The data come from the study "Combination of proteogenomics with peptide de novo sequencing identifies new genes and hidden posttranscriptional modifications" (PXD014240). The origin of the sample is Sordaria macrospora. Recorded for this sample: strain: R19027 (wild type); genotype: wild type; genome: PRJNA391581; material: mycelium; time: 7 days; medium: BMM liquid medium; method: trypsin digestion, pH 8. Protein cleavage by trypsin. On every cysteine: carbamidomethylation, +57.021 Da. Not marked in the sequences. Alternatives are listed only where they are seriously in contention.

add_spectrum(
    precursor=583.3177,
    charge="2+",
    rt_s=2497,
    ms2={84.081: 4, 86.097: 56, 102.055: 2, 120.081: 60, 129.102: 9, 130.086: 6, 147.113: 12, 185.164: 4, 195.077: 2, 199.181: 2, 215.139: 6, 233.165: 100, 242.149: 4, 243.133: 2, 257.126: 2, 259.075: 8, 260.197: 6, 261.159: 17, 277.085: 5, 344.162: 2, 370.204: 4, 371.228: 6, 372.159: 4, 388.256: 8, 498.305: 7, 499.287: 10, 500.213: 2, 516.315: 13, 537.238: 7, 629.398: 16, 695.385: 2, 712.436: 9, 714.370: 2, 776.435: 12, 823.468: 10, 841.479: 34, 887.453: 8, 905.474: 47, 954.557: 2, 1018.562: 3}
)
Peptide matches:
1. FIEM[+15.9949]IQQIK, probability 99%
Modifications: oxidation on M4; Theoretical neutral mass: 1164.6213 Da; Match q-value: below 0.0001; Protein's organism: Sordaria macrospora; Precursor neutral mass: 1164.621 Da
Fragment annotation:
  233.165 a2
  120.081 F immonium
  86.097 L/I immonium
  905.474 y7
  841.479 y7-CH4SO
  261.159 b2
  629.398 y5
  516.315 y4
  147.113 y1
  776.435 y6
  499.287 y4-NH3
  712.436 y6-CH4SO
  129.102 y1-H2O
  259.075 internal-EM[+15.9949]-H2O
  388.256 y3
  498.305 y4-H2O
  537.238 b4
  371.228 y3-NH3
  130.086 y1-NH3
  215.139 internal-IE-CO
  260.197 y2
  277.085 internal-EM[+15.9949]
  84.081 K-NH3 immonium
  242.149 internal-IQ
  1018.562 y8
  954.557 y8-CH4SO
  102.055 E immonium
  257.126 internal-QQ
  243.133 internal-IE